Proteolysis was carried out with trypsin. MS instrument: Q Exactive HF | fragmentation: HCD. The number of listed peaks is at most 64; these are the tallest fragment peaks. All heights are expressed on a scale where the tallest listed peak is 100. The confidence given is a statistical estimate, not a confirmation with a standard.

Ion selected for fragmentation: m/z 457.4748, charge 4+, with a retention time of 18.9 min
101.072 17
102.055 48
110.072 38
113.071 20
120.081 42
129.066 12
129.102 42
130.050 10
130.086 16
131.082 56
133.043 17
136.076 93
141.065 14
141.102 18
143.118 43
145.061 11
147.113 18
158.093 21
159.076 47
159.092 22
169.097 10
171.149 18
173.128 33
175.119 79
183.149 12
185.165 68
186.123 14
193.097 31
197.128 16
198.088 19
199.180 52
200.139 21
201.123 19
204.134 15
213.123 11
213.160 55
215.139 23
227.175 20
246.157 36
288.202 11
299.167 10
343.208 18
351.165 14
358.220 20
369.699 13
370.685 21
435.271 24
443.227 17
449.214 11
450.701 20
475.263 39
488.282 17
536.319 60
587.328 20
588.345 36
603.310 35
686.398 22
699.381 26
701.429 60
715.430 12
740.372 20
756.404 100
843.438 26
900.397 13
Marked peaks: 175.119 [y(1)], 102.055 [E immonium], 110.072 [H immonium], 246.157 [y(2)], 603.310 [y(5)], 158.093 [y(1)-NH3], 370.685 [y(6)^2+], 740.372 [y(6)], 450.701 [y(7)^2+], 488.282 [y(4)], 133.043 [C(cam) immonium], 443.227 [b(3)], 101.072 [Q immonium], 186.123 [b(1)], 900.397 [y(7)]
Likeliest peptide: [Carbamidomethyl]-KQELEEIC[Carbamidomethyl]HDLEAR
Chance of being right: 0.85
Modified residues: carbamidomethylation on the N-terminus and carbamidomethylation on C8
Molecular formula: C75H123N23O28S
Calculated monoisotopic mass: 1825.8629 Da
Precursor mass error: +4.0 ppm
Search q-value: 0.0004
Organism: Pteropus alecto
Order not fixed by the main ion series: Q2-E3, L4-I7, L11-E12